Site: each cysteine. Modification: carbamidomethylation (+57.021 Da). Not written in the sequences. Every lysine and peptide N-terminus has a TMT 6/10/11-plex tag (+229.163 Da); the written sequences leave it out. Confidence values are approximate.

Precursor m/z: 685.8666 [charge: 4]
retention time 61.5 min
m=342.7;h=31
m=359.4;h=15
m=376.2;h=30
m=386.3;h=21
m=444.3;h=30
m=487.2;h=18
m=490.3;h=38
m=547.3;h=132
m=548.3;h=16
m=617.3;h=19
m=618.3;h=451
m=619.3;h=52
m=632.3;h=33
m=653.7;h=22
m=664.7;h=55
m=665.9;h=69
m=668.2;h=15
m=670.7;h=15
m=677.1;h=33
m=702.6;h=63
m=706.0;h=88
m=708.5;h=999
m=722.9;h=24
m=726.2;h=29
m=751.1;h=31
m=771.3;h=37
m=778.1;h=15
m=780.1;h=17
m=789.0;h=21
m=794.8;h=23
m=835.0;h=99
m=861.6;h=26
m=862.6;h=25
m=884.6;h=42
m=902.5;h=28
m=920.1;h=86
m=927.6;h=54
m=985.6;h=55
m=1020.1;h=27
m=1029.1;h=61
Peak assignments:
376.2,y1
490.3,y2
547.3,y3
342.7,y4++
386.3,y5++
902.5,y6
665.9,y11++
927.6,y16++
708.5,y18+++
618.3,b4
706.0,b11++
835.0,b14++
920.1,b16++
985.6,b17++
1029.1,b18++
548.3,y3 isotope
619.3,b4 isotope
Peptide call: EGSDLRPVVIDGSNVAMSHGNK [almost certain]
Mods: only the fixed ones | Monoisotopic mass: 2739.4380 Da | Explained intensity: 78% | Source protein: Endoribonuclease ZC3H12A (ZC3H12A, Q5D1E8) | Order taken from the database: E1-D4, L5-R6, P7-D11, G12-N14, V15-A16

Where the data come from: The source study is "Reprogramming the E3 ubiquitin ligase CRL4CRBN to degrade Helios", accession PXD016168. The sample analysed here came from Homo sapiens. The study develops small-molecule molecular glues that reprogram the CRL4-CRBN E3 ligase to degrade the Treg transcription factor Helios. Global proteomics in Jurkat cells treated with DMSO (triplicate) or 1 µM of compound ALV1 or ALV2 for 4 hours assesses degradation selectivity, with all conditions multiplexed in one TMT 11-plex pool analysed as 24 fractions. Recorded for this sample: run type: fraction series; strain: Jurkat; material: cells; health: T-cell acute lymphoblastic leukemia cell line; time: 4 hours; tmt channels: vehicle (DMSO) x3, ALV1 1 µM, ALV2 1 µM; fraction: 6. Protease used: trypsin. These are CID spectra acquired on Orbitrap Fusion Lumos. Fragment tolerance: 0.5 m/z.